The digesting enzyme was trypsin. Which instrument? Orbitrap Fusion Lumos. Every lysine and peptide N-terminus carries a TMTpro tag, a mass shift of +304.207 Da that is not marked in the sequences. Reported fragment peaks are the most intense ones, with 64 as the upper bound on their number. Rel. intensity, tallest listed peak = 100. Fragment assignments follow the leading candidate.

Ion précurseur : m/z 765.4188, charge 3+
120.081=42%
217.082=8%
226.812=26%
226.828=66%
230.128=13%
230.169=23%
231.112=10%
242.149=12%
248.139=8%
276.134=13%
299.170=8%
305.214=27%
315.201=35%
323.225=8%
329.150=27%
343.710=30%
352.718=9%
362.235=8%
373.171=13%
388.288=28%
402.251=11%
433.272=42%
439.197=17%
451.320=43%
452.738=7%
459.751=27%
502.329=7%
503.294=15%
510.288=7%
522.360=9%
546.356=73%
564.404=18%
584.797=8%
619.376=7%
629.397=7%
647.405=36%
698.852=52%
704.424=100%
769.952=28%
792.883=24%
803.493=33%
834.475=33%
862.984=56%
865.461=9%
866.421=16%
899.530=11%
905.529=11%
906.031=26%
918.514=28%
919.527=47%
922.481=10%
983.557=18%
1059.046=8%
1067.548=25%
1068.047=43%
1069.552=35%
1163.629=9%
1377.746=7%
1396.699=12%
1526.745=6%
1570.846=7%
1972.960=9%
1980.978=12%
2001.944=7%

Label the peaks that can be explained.
y2 +FY (329.150) | b1 +G (362.235) | b2 +A (433.272) | b3 +I (546.356) | b4 +T (647.405) | b5 +G (704.424) | b6 +V (803.493) | b7 +D (918.514) | b10(2+) +TSK (769.952) | b11(2+) +E (834.475) | b12(2+) +G (862.984) | b13(2+) +L (919.527) | b14(2+) +Q (983.557) | y3-H2O (439.197) | y14-H2O(2+) (922.481) | b4-H2O (629.397) | internal-DT (217.082) | internal-LQ (242.149) | internal-QF-CO (248.139) | internal-QF (276.134) | internal-GLQ (299.170) | internal-TGVD (373.171) | internal-KEG (619.376) | immonium F (120.081) | whole tag (305.214)

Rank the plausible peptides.
GAITGVDTSKEGLQFY
Chance of being right: 0.99

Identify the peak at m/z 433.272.
You are looking at b2 at m/z 433.272, which corresponds to the first 2 residues (GA), charge 1+.